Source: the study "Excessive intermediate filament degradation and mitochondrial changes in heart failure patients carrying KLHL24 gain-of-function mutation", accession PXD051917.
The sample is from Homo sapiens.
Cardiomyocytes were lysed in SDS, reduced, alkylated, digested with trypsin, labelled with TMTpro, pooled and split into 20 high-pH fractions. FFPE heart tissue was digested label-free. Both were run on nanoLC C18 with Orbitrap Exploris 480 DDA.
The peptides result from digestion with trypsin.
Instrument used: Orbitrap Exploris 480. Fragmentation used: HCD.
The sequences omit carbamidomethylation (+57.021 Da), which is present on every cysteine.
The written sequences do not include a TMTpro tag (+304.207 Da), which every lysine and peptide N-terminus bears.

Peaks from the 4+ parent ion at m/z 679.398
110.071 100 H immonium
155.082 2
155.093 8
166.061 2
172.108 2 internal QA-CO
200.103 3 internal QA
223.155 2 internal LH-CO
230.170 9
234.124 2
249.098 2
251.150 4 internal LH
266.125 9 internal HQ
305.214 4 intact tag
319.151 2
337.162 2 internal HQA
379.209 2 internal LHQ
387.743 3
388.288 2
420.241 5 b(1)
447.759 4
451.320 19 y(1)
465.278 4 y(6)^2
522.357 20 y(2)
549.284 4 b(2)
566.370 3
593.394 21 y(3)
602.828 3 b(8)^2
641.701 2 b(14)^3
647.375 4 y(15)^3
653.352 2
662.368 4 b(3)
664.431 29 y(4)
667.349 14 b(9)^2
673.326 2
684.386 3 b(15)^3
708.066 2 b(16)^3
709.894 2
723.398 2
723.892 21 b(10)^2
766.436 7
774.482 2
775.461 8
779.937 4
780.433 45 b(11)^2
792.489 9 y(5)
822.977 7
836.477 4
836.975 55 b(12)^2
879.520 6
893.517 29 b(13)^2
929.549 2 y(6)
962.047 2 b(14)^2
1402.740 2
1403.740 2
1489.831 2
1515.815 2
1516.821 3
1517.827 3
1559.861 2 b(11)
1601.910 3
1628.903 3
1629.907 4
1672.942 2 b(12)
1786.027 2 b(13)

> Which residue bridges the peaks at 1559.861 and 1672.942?
The spacing of 113.081 matches leucine or isoleucine (L/I), whose residue mass is 113.084.

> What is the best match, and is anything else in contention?
DELLSARDEILLLHQAAAK
Estimated probability: 99%